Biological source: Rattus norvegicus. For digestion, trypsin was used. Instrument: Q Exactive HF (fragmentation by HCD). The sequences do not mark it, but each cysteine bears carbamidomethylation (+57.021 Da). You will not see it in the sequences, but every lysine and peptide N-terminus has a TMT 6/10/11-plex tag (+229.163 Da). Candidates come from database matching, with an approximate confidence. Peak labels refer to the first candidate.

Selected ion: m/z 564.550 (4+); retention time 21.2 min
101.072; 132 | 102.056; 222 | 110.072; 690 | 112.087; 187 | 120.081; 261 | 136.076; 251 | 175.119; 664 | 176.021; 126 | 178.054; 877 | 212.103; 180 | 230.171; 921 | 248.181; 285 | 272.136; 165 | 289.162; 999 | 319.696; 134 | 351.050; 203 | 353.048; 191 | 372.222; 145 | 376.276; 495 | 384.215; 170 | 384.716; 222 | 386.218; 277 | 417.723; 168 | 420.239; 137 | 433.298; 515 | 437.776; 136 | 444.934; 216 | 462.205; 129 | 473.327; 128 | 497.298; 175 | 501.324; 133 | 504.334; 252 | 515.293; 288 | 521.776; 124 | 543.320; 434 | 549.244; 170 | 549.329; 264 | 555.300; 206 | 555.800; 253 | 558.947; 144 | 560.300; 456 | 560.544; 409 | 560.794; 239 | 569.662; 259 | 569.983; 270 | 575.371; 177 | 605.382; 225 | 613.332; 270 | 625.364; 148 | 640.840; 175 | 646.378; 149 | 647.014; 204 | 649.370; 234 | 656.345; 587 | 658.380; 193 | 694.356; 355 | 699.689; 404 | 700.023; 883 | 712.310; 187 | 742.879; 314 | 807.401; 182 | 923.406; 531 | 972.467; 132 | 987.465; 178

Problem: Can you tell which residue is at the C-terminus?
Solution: Arginine [R].

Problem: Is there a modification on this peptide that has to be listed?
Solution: No, none to report.

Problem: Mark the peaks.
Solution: y(1) +R at 175.119, y(2) +N at 289.162, y(4) +ME at 549.244, y(5) +Y at 712.310, y(7) +PN at 923.406, y(7)^2 at 462.205, y(8)^2 +K at 640.840, y(10)^2 +GF at 742.879, y(11)^2 +E at 807.401, b(4)^2 at 386.218, b(7)^3 +GFK at 444.934, b(9)^3 +PN at 515.293, b(11)^3 +YM at 613.332, b(12)^3 +E at 656.345, b(13)^3 +N at 694.356, y(2)-17 at 272.136, b(2)-17 at 497.298, b(3)-17 at 625.364, b(7)-17^2 at 658.380, parent-17^4 at 560.300, imm(Q) at 101.072, imm(E) at 102.056, imm(R-17) at 112.087, imm(F) at 120.081, imm(Y) at 136.076, whole tag at 230.171

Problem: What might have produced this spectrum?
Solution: RQQEGFKPNYMENR [99%]

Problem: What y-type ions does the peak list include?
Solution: y1, y2, y4, y5, y7, y8, y10 and y11.